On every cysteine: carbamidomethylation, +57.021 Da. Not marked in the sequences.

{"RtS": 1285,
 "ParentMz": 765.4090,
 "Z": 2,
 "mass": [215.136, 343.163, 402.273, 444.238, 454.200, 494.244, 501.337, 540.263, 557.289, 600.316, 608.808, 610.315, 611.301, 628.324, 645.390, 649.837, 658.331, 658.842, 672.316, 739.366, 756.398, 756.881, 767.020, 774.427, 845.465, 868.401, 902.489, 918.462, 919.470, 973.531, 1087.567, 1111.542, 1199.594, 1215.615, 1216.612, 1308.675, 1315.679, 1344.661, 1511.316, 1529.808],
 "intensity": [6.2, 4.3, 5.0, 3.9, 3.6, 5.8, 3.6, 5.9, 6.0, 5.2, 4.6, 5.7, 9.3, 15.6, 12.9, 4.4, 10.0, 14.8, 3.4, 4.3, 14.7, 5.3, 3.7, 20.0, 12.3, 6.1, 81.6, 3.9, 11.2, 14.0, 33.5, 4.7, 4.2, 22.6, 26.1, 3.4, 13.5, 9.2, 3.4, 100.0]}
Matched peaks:
402.273,y4
501.337,y5
645.390,y7
774.427,y8
845.465,y9
902.489,y10
973.531,y11
1087.567,y12
1216.612,y13
608.808,y13(2+)
1315.679,y14
215.136,b2
557.289,b5
628.324,b6
1199.594,y13-17
649.837,y14-17(2+)
540.263,b5-17
610.315,b6-18
611.301,b6-17
739.366,b8-17
868.401,b9-17
1308.675,b14-18
1529.808,parent
Rank 1: TIVENAGAEGSVVVGK
Conf.: very strong, 99%
Bond coverage: 10 of 15; Protein's organism: Periconia digitata; Precursor neutral mass: 1528.803 Da; Order not fixed by the main ion series: T1-I2, G10-S11, V13-K16

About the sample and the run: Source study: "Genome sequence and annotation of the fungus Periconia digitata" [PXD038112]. Sample: Periconia digitata. Sample details: strain: Y3 (CNCM I-4278); material: mycelium. Protease used: trypsin. Instrument used: timsTOF Pro.